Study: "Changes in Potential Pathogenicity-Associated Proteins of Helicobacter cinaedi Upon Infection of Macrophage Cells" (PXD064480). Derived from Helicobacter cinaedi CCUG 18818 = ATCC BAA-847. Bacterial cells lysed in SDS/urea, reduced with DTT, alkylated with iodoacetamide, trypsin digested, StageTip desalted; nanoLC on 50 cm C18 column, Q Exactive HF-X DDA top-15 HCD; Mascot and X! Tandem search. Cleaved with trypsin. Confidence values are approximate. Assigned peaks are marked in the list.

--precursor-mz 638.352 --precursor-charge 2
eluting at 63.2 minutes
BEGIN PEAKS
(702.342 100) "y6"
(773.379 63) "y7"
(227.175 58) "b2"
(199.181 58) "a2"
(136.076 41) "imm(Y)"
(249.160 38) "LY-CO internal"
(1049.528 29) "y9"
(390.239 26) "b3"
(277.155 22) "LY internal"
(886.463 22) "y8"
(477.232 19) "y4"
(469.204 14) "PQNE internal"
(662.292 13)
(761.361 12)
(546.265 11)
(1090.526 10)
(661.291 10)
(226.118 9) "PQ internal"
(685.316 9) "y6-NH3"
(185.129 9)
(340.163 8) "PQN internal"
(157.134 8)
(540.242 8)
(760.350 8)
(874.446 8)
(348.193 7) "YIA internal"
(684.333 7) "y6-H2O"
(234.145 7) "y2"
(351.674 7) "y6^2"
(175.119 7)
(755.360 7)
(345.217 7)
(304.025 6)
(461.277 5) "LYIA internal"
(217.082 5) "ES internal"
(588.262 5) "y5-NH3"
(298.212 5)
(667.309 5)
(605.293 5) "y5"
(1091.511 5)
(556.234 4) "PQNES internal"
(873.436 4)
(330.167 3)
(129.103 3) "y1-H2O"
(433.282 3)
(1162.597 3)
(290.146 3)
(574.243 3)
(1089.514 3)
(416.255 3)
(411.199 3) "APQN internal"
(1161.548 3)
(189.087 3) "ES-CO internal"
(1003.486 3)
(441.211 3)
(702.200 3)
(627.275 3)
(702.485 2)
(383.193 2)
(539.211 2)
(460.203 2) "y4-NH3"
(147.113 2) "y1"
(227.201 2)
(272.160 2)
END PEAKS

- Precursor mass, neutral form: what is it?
  Neutral mass = 2 × (m/z − 1.00728) = 1274.689 Da.

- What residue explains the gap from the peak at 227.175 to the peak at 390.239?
  Spacing 163.064 -> tyrosine (Y), residue mass 163.063.

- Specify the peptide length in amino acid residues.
  The peptide has 11 residues.

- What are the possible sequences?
  #1 ILYIAPQNESK: confident
Another precursor seems to contribute: LASELVDAANDR/2 at m/z 637.32, with y1 (175.119), b2 (185.129), b3 (272.160), y2 (290.146), y5 (546.265), y6 (661.291), y10 (1089.514)